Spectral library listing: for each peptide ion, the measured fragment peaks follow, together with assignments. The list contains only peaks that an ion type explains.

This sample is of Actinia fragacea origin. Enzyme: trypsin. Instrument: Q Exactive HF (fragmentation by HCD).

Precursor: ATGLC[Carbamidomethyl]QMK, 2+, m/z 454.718
(736.344,1.000) y6; (566.240,0.588) y4; (145.097,0.567) a2
(129.102,0.437) y1-H2O; (173.091,0.319) b2; (147.112,0.299) y1
(133.043,0.191) C(cam) immonium; (130.086,0.185) y1-NH3; (679.324,0.183) y5
(212.102,0.167) b3-H2O; (155.081,0.131) b2-H2O; (406.210,0.122) y3
(837.393,0.118) y7; (331.142,0.109) int(GLC[Carbamidomethyl]); (278.152,0.104) y2
(402.179,0.100) int(LC[Carbamidomethyl]Q); (389.183,0.096) y3-NH3; (101.071,0.088) Q immonium
(230.113,0.085) b3; (388.199,0.077) y3-H2O; (104.053,0.075) M immonium
(459.199,0.071) int(GLC[Carbamidomethyl]Q)
Confidence: 99%